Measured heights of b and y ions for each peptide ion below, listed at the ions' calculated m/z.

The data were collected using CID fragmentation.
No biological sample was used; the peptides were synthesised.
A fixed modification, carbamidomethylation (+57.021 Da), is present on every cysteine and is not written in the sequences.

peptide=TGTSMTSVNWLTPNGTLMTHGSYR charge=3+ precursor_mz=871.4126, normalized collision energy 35
(338.1823; 1) (y(2))
(425.2143; 1) (y(3))
(426.1951; 1) (y(7)++)
(478.1966; 2) (b(5))
(482.2358; 4) (y(4))
(561.7717; 2) (y(10)++)
(579.2443; 2) (b(6))
(618.7932; 4) (y(11)++)
(619.2947; 5) (y(5))
(667.3195; 66) (y(12)++)
(717.8433; 64) (y(13)++)
(720.3423; 6) (y(6))
(765.3447; 8) (b(8))
(774.3854; 40) (y(14)++)
(851.3829; 13) (y(7))
(879.3876; 1) (b(9))
(924.4465; 80) (y(16)++)
(964.4669; 3) (y(8))
(973.9807; 17) (y(17)++)
(1017.4967; 59) (y(18)++)
(1065.4669; 5) (b(10))
(1068.0205; 100) (y(19)++)
(1122.5360; 1) (y(10))
(1133.5408; 32) (y(20)++)
(1177.0568; 33) (y(21)++)
(1178.5510; 7) (b(11))
(1219.5594; 2) (b(23)++)
(1227.5807; 5) (y(22)++)
(1279.5988; 5) (b(12))
(1333.6317; 14) (y(12))
(1434.6794; 3) (y(13))
(1547.7158; 1) (b(15))

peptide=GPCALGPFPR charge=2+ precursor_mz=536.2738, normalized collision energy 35
(175.1190; 1) (y(1))
(272.1717; 10) (y(2))
(315.1122; 12) (b(3))
(386.1493; 15) (b(4))
(459.2367; 7) (y(8)++)
(499.2333; 58) (b(5))
(507.7631; 6) (y(9)++)
(516.2929; 34) (y(4))
(556.2548; 21) (b(6))
(573.3143; 100) (y(5))
(653.3076; 1) (b(7))
(686.3984; 36) (y(6))
(757.4355; 21) (y(7))
(800.3760; 10) (b(8))
(897.4287; 2) (b(9))
(917.4662; 7) (y(8))

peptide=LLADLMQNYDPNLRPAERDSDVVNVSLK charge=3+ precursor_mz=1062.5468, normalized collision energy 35
(413.2395; 1) (b(4))
(480.7717; 1) (y(9)++)
(560.3402; 1) (y(5))
(616.3357; 2) (y(11)++)
(657.3640; 2) (b(6))
(758.4771; 6) (y(7))
(764.9019; 4) (y(14)++)
(785.4226; 2) (b(7))
(842.9525; 1) (y(15)++)
(899.4655; 3) (b(8))
(913.4669; 4) (b(16)++)
(960.5360; 5) (y(9))
(977.9882; 2) (b(17)++)
(1005.0424; 100) (y(18)++)
(1113.5522; 6) (b(19)++)
(1144.0875; 2) (y(20)++)
(1177.5558; 16) (b(10))
(1201.1090; 5) (y(21)++)
(1214.5817; 9) (b(21)++)
(1231.6641; 1) (y(11))
(1264.1160; 3) (b(22)++)
(1265.1382; 3) (y(22)++)
(1313.6501; 3) (b(23)++)
(1330.6584; 6) (y(23)++)
(1370.6716; 5) (b(24)++)
(1387.2006; 2) (y(24)++)
(1388.6515; 1) (b(12))
(1420.2058; 2) (b(25)++)
(1444.7140; 2) (y(25)++)
(1463.7218; 5) (b(26)++)
(1480.2325; 2) (y(26)++)
(1520.2638; 7) (b(27)++)
(1528.7965; 1) (y(14))

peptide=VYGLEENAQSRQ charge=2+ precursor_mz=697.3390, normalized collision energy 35
(263.1390; 16) (b(2))
(303.1775; 15) (y(2))
(320.1605; 29) (b(3))
(352.1777; 2) (y(6)++)
(390.2096; 56) (y(3))
(433.2445; 14) (b(4))
(481.2203; 3) (y(8)++)
(518.2681; 44) (y(4))
(537.7623; 4) (y(9)++)
(562.2871; 18) (b(5))
(566.2731; 39) (y(10)++)
(589.3052; 36) (y(5))
(624.3044; 100) (b(11)++)
(647.8047; 30) (y(11)++)
(703.3482; 32) (y(6))
(805.3727; 11) (b(7))
(832.3907; 78) (y(7))
(876.4098; 19) (b(8))
(961.4333; 95) (y(8))
(1004.4683; 32) (b(9))
(1074.5175; 15) (y(9))
(1091.5004; 8) (b(10))
(1131.5389; 65) (y(10))
(1247.6014; 48) (b(11))

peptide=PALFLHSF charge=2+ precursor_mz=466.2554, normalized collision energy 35
(166.0863; 22) (y(1))
(169.0972; 55) (b(2))
(252.1343; 1) (y(4)++)
(253.1183; 32) (y(2))
(282.1812; 29) (b(3))
(340.2000; 40) (b(6)++)
(382.2105; 2) (y(6)++)
(383.7159; 97) (b(7)++)
(390.1772; 25) (y(3))
(417.7291; 3) (y(7)++)
(429.2496; 19) (b(4))
(503.2613; 26) (y(4))
(542.3337; 18) (b(5))
(650.3297; 54) (y(5))
(679.3926; 44) (b(6))
(763.4138; 100) (y(6))
(766.4246; 27) (b(7))
(834.4509; 30) (y(7))

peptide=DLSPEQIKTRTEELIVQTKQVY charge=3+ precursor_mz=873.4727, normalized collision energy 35
(281.1496; 5) (y(2))
(316.1503; 6) (b(3))
(409.2082; 5) (y(3))
(456.2453; 2) (b(8)++)
(537.3031; 8) (y(4))
(542.2457; 8) (b(5))
(546.3266; 2) (y(9)++)
(584.8196; 3) (b(10)++)
(635.3435; 5) (b(11)++)
(638.3508; 14) (y(5))
(670.3043; 6) (b(6))
(675.3692; 8) (y(11)++)
(699.8648; 11) (b(12)++)
(725.8930; 6) (y(12)++)
(764.3861; 23) (b(13)++)
(766.4094; 20) (y(6))
(783.3883; 23) (b(7))
(803.9436; 53) (y(13)++)
(820.9282; 35) (b(14)++)
(854.4674; 9) (y(14)++)
(865.4778; 23) (y(7))
(877.4702; 23) (b(15)++)
(911.4833; 3) (b(8))
(918.5149; 15) (y(15)++)
(927.0044; 70) (b(16)++)
(975.0569; 5) (y(16)++)
(978.5618; 11) (y(8))
(991.0337; 55) (b(17)++)
(1012.5309; 8) (b(9))
(1039.0862; 8) (y(17)++)
(1041.5575; 26) (b(18)++)
(1091.6459; 6) (y(9))
(1103.6075; 6) (y(18)++)
(1105.6050; 100) (b(19)++)
(1152.1339; 42) (y(19)++)
(1168.6321; 3) (b(10))
(1169.6343; 59) (b(20)++)
(1195.6499; 18) (y(20)++)
(1219.1685; 67) (b(21)++)
(1220.6885; 36) (y(10))
(1527.7649; 2) (b(13))
(1753.9331; 3) (b(15))
(1853.0015; 2) (b(16))

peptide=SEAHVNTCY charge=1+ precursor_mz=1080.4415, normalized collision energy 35
(342.1118; 1) (y(2))
(425.1779; 37) (b(4))
(443.1595; 3) (y(3))
(524.2463; 100) (b(5))
(557.2025; 3) (y(4))
(638.2892; 54) (b(6))
(656.2708; 11) (y(5))
(739.3369; 35) (b(7))
(793.3298; 41) (y(6))
(864.3669; 74) (y(7))
(899.3676; 57) (b(8))

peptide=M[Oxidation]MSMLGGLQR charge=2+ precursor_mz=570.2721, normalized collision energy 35
(175.1190; 4) (y(1))
(279.0832; 31) (b(2))
(303.1775; 9) (y(2))
(322.1979; 1) (y(6)++)
(366.1152; 15) (b(3))
(387.7182; 2) (y(7)++)
(416.2616; 6) (y(3))
(473.2831; 23) (y(4))
(496.7544; 1) (y(9)++)
(497.1557; 10) (b(4))
(530.3045; 100) (y(5))
(610.2397; 29) (b(5))
(643.3886; 47) (y(6))
(667.2612; 8) (b(6))
(724.2827; 4) (b(7))
(774.4291; 40) (y(7))
(837.3668; 5) (b(8))
(861.4611; 70) (y(8))
(965.4253; 7) (b(9))
(992.5016; 4) (y(9))

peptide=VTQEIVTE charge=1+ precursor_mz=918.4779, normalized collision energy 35
(458.2245; 8) (b(4))
(461.2606; 2) (y(4))
(571.3086; 45) (b(5))
(590.3032; 2) (y(5))
(670.3770; 100) (b(6))
(718.3618; 5) (y(6))
(771.4247; 35) (b(7))

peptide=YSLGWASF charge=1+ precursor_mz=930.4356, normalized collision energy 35
(324.1554; 5) (y(3))
(421.2082; 5) (b(4))
(510.2347; 11) (y(4))
(567.2562; 13) (y(5))
(607.2875; 60) (b(5))
(678.3246; 100) (b(6))
(680.3402; 57) (y(6))
(765.3566; 57) (b(7))
(767.3723; 3) (y(7))

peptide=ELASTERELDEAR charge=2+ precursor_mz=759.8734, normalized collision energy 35
(246.1561; 29) (y(2))
(375.1987; 69) (y(3))
(444.7303; 9) (y(7)++)
(490.2256; 5) (y(4))
(509.2516; 1) (y(8)++)
(559.7755; 1) (y(9)++)
(603.3097; 15) (y(5))
(638.8101; 4) (y(11)++)
(695.3521; 21) (y(12)++)
(732.3522; 9) (y(6))
(787.3945; 3) (b(7))
(888.4534; 5) (y(7))
(916.4371; 7) (b(8))
(1029.5211; 4) (b(9))
(1144.5481; 100) (b(10))
(1273.5907; 36) (b(11))
(1344.6278; 7) (b(12))

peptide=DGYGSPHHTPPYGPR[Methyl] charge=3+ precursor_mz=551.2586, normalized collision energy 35
(189.1346; 1) (y(1))
(286.1874; 2) (y(2))
(302.1661; 7) (y(5)++)
(336.1190; 10) (b(3))
(343.2088; 3) (y(3))
(350.6925; 76) (y(6)++)
(393.1405; 4) (b(4))
(401.2163; 6) (y(7)++)
(469.7458; 5) (y(8)++)
(476.6990; 21) (b(9)++)
(480.1725; 11) (b(5))
(525.2254; 8) (b(10)++)
(538.2752; 5) (y(9)++)
(573.7518; 2) (b(11)++)
(586.8016; 48) (y(10)++)
(603.3250; 18) (y(5))
(630.3176; 18) (y(11)++)
(655.2834; 2) (b(12)++)
(658.8284; 100) (y(12)++)
(683.7942; 1) (b(13)++)
(700.3777; 25) (y(6))
(714.2842; 3) (b(7))
(732.3206; 4) (b(14)++)
(740.3600; 19) (y(13)++)
(768.8707; 1) (y(14)++)
(801.4254; 3) (y(7))
(851.3431; 3) (b(8))
(938.4843; 2) (y(8))
(952.3907; 21) (b(9))